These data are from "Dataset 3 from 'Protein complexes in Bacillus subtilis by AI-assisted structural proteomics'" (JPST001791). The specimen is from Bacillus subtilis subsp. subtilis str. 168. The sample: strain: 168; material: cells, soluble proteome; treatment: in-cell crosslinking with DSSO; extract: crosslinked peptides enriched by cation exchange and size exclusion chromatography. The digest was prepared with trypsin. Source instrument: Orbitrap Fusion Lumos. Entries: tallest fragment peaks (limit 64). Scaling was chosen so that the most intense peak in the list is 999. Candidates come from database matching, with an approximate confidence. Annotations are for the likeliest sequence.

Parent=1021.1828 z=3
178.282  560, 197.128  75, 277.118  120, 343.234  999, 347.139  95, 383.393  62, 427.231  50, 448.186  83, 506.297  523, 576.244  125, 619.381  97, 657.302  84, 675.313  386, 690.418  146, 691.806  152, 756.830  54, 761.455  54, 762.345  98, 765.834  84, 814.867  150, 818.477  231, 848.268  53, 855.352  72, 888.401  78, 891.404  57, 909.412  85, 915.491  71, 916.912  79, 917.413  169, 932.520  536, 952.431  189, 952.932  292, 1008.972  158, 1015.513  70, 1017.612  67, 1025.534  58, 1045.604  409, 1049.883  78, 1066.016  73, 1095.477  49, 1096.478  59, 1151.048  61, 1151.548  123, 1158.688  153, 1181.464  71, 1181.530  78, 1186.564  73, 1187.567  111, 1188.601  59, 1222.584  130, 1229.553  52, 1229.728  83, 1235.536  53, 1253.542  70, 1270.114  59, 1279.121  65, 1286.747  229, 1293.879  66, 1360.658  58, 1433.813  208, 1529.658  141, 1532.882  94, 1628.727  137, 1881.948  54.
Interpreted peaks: 343.234 -> y3 +PVK, 506.297 -> y4 +Y, 619.381 -> y5 +L, 690.418 -> y6 +A, 761.455 -> y7 +A, 818.477 -> y8 +G, 932.520 -> y9 +N, 1045.604 -> y10 +L, 1158.688 -> y11 +L, 1229.728 -> y12 +A, 1286.747 -> y13 +G, 1433.813 -> y14 +F, 1532.882 -> y15 +V, 347.139 -> b3 +M(ox)AQ, 448.186 -> b4 +T, 576.244 -> b6 +GA, 675.313 -> b7 +V, 762.345 -> b8 +S, 909.412 -> b9 +F, 1095.477 -> b11 +DA, 1253.542 -> b13 +GT, 1529.658 -> b15 +FE, 1628.727 -> b16 +V, 915.491 -> y9-NH3, 657.302 -> b7-H2O, 891.404 -> b9-H2O, 1235.536 -> b13-H2O, 1015.513 -> prec-NH3(3+), 197.128 -> internal-PV, 277.118 -> internal-FE, 1096.478 -> b11 13C
Leading candidate: M(ox)AQTGAVSFDAGTFEVFGALLNGAALYPVK
Assignment confidence: confident, 99%
Modifications: oxidation on M1; Molecular formula: C140H213N33O42S; Calculated monoisotopic mass: 3060.5267 Da; Precursor mass error: -0.0 ppm; Explained intensity: 61%; Bond coverage: 21 of 29; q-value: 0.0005; Residues whose order the peaks leave open: M1-Q3, G5-A6, D10-A11, G12-T13, F14-E15, P28-K30